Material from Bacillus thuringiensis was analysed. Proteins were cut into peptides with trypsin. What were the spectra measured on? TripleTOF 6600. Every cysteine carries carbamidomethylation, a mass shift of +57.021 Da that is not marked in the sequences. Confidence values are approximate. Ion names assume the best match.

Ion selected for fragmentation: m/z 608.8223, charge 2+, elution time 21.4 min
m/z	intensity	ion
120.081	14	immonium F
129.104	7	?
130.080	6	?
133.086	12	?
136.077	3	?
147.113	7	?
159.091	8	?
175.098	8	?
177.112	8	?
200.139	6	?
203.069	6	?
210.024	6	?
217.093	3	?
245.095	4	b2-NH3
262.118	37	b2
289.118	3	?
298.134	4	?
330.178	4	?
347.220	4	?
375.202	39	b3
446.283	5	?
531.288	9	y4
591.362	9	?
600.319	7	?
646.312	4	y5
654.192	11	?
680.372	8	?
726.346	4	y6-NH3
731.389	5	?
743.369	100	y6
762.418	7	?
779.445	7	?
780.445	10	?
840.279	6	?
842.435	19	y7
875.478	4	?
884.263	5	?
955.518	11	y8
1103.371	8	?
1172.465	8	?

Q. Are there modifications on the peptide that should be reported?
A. No reportable modification.

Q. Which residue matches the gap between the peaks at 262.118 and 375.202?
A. Taking the difference yields 113.084, in agreement with leucine or isoleucine (L/I), residue mass 113.084.

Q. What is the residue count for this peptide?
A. The peptide has 10 residues.

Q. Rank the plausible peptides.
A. FNLVPDDLQR (confidence 99%)

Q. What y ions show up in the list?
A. y4, y5, y6, y7 and y8.